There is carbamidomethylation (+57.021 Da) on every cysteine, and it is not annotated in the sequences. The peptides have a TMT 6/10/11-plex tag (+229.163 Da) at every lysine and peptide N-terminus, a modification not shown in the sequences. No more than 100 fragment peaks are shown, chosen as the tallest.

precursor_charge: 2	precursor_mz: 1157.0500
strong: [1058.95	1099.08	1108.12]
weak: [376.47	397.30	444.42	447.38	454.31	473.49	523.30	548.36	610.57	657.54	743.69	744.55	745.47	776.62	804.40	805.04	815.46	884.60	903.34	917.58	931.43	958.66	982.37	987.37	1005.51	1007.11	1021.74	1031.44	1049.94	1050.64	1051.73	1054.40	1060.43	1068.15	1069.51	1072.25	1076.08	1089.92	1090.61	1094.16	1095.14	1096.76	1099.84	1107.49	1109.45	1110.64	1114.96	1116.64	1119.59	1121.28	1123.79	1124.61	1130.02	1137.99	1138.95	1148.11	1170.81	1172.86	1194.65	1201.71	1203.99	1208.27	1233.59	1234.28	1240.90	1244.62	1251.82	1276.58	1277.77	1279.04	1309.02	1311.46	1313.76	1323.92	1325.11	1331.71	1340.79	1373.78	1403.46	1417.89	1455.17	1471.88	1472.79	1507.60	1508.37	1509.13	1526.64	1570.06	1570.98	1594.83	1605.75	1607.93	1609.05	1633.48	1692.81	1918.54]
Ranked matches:
1) SHS(ph)SPSLNPDAS(ph)PVTAK (about even, 55%)
2) S(ph)HSSPSLNPDAS(ph)PVTAK (less likely, 25%)
3) SHSS(ph)PSLNPDAS(ph)PVTAK (less likely, 20%)
From protein: PH and SEC7 domain-containing protein 3 (Psd3, Q2PFD7)
Location: 998-1014
Organism: Mus musculus
Labelled peaks under the best match:
376.47,y_1
447.38,y_2
454.31,b_2
523.30,b_3-H3PO4
744.55,y_5
745.47,y_5 M+1
884.60,y_7-H3PO4
987.37,b_7-H2O
1021.74,b_8-H3PO4
1096.76,y_9-H3PO4
1108.12,precursor-H3PO4++
1119.59,b_8
1194.65,y_9
1233.59,b_10-H3PO4
1323.92,y_11-H3PO4
1325.11,y_11-H3PO4 M+1
1331.71,b_10

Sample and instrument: Sample species: Mus musculus. Digestion of the proteins employed trypsin. The fragmentation method was CID, and the measurements were made on Orbitrap Fusion. Fragment m/z values are accurate only to about 0.5.